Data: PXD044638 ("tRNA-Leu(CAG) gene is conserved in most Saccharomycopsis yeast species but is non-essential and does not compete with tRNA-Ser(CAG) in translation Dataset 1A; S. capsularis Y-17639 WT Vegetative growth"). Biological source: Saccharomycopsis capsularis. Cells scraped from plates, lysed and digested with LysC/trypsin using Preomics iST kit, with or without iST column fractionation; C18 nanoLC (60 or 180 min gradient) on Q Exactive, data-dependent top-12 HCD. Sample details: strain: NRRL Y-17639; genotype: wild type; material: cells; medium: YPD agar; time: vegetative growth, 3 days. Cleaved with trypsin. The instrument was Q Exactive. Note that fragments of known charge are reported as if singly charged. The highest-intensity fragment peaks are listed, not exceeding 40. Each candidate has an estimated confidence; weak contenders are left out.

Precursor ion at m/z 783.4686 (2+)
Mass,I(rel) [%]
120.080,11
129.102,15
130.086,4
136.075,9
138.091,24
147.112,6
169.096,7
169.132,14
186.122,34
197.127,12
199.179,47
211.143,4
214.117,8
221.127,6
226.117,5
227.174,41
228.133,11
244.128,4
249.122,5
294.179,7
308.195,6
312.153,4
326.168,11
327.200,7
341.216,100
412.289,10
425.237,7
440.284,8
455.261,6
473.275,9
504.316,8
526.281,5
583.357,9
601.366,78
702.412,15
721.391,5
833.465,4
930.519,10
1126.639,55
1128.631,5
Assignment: IINVPVEVTPPLFK
ID confidence: 99%
Elemental formula: C76H124N16O19
Calculated monoisotopic mass: 1564.9229 Da
Bond coverage: 9 of 13
From protein: Protein BCP1 (DASC09_020990, A0AAV5QJI4)
Neutral mass: 1564.923 Da
Order not fixed by the main ion series: P5-V6, E7-V8, P11-L12
Peak annotations: 147.112 [y1], 294.179 [y2], 504.316 [y4], 601.366 [y5], 702.412 [y6], 930.519 [y8], 1126.639 [y10], 227.174 [b2], 341.216 [b3], 440.284 [b4], 129.102 [y1-H2O], 130.086 [y1-NH3], 199.179 [a2], 412.289 [a4], 169.132 [int(VP-CO)], 186.122 [int(NV-CO)], 197.127 [int(VP)], 211.143 [int(PL)], 214.117 [int(NV)], 228.133 [int(IN)], 308.195 [int(PPL)], 326.168 [int(PVE)], 327.200 [int(INV)], 425.237 [int(VPVE)], 455.261 [int(PPLF)], 526.281 [int(PVEVT)], 120.080 [F immonium]